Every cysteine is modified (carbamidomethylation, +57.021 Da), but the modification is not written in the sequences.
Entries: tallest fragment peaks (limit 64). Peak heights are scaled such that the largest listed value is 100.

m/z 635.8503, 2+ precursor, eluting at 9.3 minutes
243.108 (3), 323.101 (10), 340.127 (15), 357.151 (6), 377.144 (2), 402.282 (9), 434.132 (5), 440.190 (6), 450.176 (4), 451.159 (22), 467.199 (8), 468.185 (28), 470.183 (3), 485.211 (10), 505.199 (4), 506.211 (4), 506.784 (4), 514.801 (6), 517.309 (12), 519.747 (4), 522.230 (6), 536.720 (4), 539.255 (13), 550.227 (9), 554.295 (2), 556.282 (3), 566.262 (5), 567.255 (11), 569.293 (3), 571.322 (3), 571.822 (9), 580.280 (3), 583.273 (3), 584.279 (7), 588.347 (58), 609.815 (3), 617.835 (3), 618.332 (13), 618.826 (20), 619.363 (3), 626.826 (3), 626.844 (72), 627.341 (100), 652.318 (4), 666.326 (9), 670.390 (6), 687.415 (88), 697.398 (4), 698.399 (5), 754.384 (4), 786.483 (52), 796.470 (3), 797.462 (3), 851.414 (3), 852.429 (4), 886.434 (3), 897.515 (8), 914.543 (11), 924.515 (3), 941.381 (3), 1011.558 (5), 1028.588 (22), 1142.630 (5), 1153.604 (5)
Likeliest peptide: QNNQVVADVKR
P(correct): 99%
Alternative assignments: none
PTMs: none | Elemental formula: C52H91N19O18 | Calculated monoisotopic mass: 1269.6789 Da | Mass error: +5.6 ppm | Intensity explained: 74% | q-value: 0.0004 | Residues the ladder does not order: V9-R11
Fragment annotation:
627.341 precursor-H2O^2 isotope
687.415 y6
626.844 precursor-H2O^2
588.347 y5
786.483 y7
468.185 b4-NH3
1028.588 y9
340.127 b3-NH3
517.309 y4
914.543 y8
567.255 b5-NH3
485.211 b4
666.326 b6-NH3
571.822 y10^2
402.282 y3
897.515 y8-NH3
467.199 b4-H2O
584.279 b5
514.801 y9^2
670.390 y6-NH3
357.151 b3
1011.558 y9-NH3
1142.630 y10
754.384 b7
571.322 y5-NH3
556.282 a5
243.108 b2

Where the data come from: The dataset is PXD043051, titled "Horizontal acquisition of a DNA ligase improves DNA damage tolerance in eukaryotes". Sample source (organism): Adineta vaga. The sample: material: whole animal soluble protein extract. The proteins underwent trypsin digestion. The instrument in this experiment was timsTOF Pro.